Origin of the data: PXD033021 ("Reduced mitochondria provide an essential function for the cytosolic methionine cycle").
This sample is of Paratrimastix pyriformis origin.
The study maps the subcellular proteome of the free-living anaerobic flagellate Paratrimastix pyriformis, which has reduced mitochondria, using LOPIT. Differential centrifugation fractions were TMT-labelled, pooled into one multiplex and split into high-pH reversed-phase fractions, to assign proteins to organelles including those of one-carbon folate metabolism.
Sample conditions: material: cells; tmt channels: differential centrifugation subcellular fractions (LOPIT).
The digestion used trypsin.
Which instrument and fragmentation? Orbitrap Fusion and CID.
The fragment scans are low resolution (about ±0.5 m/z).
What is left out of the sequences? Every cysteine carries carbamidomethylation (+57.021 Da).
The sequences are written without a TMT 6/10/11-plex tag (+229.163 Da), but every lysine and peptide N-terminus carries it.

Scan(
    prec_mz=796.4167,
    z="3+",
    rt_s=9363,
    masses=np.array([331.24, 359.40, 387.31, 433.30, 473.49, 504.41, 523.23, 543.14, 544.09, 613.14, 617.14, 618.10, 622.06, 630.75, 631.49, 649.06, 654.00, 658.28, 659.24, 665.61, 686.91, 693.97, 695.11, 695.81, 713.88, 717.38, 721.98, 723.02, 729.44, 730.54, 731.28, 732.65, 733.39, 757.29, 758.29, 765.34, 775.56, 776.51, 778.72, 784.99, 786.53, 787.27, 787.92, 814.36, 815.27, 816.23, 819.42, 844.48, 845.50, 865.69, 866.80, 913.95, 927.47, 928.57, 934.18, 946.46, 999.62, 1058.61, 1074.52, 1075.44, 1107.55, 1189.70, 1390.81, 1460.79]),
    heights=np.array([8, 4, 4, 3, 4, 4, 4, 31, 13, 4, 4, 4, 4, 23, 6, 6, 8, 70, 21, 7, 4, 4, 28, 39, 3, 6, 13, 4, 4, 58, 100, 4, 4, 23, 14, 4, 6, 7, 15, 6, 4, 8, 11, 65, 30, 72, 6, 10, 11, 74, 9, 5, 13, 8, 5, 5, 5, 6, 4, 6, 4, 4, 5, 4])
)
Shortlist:
- MLGSLLTEDAEALGVDPDGVR (confidence 0.99)
Mods: only the fixed ones; Bond coverage: 11 of 20; Measured neutral mass: 2386.228 Da
Marked peaks: b(15)++ at 865.69; b(14)++ at 816.23; y(6) at 658.28; y(8) at 814.36; b(12)++ at 730.54; b(11)++ at 695.81; y(5) at 543.14; y(8) iso1 at 815.27; y(7) at 757.29; b(10)++ at 630.75; y(6) iso1 at 659.24; y(7) iso1 at 758.29; y(14)++ or b(12)-H2O++ at 721.98; y(9) at 927.47; y(5) iso1 at 544.09; b(6) at 844.48; y(3) at 331.24; y(9) iso1 at 928.57; b(16)-H2O++ at 913.95; b(8) at 1074.52; b(9) at 1189.70; b(12) at 1460.79